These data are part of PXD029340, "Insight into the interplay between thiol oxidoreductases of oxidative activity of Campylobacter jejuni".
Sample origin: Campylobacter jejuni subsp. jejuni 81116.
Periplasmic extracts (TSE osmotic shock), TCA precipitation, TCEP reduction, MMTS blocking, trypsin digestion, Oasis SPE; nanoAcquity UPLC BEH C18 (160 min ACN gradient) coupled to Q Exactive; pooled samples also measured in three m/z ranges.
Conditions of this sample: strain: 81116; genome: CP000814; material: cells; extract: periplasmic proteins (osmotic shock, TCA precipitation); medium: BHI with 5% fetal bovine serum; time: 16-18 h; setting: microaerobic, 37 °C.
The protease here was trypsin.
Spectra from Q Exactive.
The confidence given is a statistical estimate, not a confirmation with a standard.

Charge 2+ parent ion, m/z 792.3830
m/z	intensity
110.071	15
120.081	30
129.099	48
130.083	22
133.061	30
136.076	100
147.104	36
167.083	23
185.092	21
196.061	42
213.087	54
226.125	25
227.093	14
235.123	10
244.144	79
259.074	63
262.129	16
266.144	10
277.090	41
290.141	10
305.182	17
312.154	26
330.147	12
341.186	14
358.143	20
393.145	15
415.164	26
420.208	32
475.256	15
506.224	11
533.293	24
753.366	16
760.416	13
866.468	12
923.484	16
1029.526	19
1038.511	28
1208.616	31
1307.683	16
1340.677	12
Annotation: y3 = 305.182, y4 = 420.208, y5 = 533.293, y7 = 760.416, y8 = 923.484, y9 = 1038.511, y11 = 1208.616, y12 = 1307.683, b2-64 = 213.087, b2-18 = 259.074, b3-64 = 312.154, b3-18 = 358.143, b4-18 = 415.164, internal-LDYN = 506.224, Y immonium = 136.076
Interpretation: EM(ox)VGLDYNIIDASK (prob. 0.99)
Precursor mass error: -2.2 ppm
Intensity explained: 45%
Backbone bonds with an ion: 8 of 13
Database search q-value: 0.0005